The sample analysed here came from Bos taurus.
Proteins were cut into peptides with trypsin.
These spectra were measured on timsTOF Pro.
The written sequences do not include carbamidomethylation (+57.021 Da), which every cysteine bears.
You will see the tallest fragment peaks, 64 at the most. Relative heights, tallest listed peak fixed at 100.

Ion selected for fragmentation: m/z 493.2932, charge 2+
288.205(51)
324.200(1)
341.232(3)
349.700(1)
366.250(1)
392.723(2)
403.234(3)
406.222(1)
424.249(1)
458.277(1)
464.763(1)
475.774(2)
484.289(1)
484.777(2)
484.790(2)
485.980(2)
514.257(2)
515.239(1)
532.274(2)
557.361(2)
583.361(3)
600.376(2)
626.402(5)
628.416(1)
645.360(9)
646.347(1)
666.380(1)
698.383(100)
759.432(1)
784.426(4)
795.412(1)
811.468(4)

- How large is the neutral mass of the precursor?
  That works out to 984.572 Da: (m/z − 1.00728) × 2.

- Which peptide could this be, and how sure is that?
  {"RLALEDLR": "99%"}

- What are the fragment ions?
  b6 (698.38); y2 (288.21); y5 (645.36); b7 (811.47); y3 (403.23); b5 (583.36); b3 (341.23); p-NH3^2+ (484.78); y4 (532.27); y4-H2O (514.26); b6^2+ (349.70); p-H2O^2+ (484.29); b3-NH3 (324.20)